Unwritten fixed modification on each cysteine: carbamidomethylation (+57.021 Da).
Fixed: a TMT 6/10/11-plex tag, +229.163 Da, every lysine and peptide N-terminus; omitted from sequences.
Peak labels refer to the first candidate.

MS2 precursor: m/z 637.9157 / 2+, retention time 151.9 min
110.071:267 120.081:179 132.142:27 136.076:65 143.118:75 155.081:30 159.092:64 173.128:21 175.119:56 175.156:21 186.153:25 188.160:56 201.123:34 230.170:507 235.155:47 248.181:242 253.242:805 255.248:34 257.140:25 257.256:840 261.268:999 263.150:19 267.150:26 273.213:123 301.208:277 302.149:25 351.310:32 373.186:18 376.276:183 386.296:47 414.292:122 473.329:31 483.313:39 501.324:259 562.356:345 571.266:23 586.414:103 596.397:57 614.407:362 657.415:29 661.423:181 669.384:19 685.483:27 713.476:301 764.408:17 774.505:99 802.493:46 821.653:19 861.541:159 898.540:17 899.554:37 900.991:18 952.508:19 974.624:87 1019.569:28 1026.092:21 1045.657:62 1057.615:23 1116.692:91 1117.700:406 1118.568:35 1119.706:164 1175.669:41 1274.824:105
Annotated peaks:
- 376.276: y1
- 562.356: y2
- 661.423: y3
- 774.505: y4
- 861.541: y5
- 974.624: y6
- 301.208: b1
- 414.292: b2
- 501.324: b3
- 614.407: b4
- 713.476: b5
- 899.554: b6
- 483.313: b3-H2O
- 596.397: b4-H2O
- 273.213: a1
- 386.296: a2
- 473.329: a3
- 586.414: a4
- 685.483: a5
- 1274.824: precursor
- 159.092: W immonium
- 230.170: whole tag
Best candidate: AISLVWK (prob. 99%)
Modifications: only the fixed ones
Molecular formula: C56[13C]8H105N11[15N]2O13
Matched intensity: 41%
Order not fixed by the main ion series: none

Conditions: The biological material was derived from Mytilus galloprovincialis. The sample: run type: fraction series; material: gills; mixed conditions: control, solvent control (acetone) and TDCPP 10 µg/L at 7 and 28 days; extract: high pH reversed-phase peptide fraction; fraction: fraction 8. Digestion protease: trypsin. The instrument used was LTQ Orbitrap Elite.